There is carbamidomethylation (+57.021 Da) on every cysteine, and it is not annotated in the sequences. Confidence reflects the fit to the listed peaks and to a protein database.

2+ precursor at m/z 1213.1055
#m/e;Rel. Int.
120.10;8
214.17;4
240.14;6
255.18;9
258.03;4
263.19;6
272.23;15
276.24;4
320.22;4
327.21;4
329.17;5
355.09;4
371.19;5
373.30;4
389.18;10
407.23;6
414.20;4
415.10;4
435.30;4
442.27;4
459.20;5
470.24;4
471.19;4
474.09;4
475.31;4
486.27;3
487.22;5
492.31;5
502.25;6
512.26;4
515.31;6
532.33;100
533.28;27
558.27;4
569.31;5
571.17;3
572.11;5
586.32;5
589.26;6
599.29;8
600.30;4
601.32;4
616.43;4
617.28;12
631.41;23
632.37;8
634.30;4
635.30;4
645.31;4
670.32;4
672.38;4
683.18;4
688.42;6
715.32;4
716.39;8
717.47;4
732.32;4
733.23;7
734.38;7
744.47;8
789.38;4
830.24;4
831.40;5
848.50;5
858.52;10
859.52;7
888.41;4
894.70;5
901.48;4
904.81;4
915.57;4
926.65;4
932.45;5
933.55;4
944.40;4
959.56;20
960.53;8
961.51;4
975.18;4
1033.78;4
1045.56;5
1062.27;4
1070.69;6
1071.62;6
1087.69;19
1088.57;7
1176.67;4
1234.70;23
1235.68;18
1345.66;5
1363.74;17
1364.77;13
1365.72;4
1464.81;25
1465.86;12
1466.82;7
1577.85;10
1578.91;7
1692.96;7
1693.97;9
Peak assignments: [(272.23, "y_2"), (435.30, "y_3"), (532.33, "y_4"), (631.41, "y_5"), (744.47, "y_6"), (858.52, "y_7"), (959.56, "y_8"), (1087.69, "y_9"), (1234.70, "y_10"), (1363.74, "y_11"), (1464.81, "y_12"), (1577.85, "y_13"), (1692.96, "y_14"), (263.19, "b_2"), (320.22, "b_3"), (407.23, "b_4"), (634.30, "b_6"), (848.50, "b_8"), (961.51, "b_9"), (255.18, "y_2-NH3"), (515.31, "y_4-NH3"), (1070.69, "y_9-NH3"), (1345.66, "y_11-H2O"), (389.18, "b_4-H2O"), (502.25, "b_5-H2O"), (616.43, "b_6-H2O"), (617.28, "b_6-NH3"), (715.32, "b_7-H2O"), (716.39, "b_7-NH3"), (831.40, "b_8-NH3"), (944.40, "b_9-NH3"), (1045.56, "b_10-NH3"), (492.31, "a_5"), (533.28, "y_4+i"), (632.37, "y_5+i"), (717.47, "b_7-NH3+i"), (859.52, "y_7+i"), (960.53, "y_8+i"), (1088.57, "y_9+i"), (1235.68, "y_10+i"), (1364.77, "y_11+i"), (1465.86, "y_12+i"), (1578.91, "y_13+i"), (1693.97, "y_14+i")]
Peptide: FDGSLNVDLTEFQTNLVPYPR
Match confidence: 0.99
Modified residues: none
Molecular formula: C110H165N27O35
Monoisotopic mass: 2424.1961 Da
Cleavages seen: 17 of 20
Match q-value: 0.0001
Source protein: Tubulin alpha chain (A0A913XKU9)
Protein's organism: Exaiptasia diaphana
Observed mass: 2424.196 Da

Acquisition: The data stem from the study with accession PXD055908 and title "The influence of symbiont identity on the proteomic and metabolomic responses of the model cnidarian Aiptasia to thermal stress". Taxonomy: Exaiptasia diaphana. Sample conditions: material: host tissue fraction (symbionts removed). The protein sample was treated with trypsin for digestion. Acquisition details: instrument Orbitrap Fusion Lumos, fragmentation HCD. Fragment masses are of low resolution, good to about 0.5 m/z.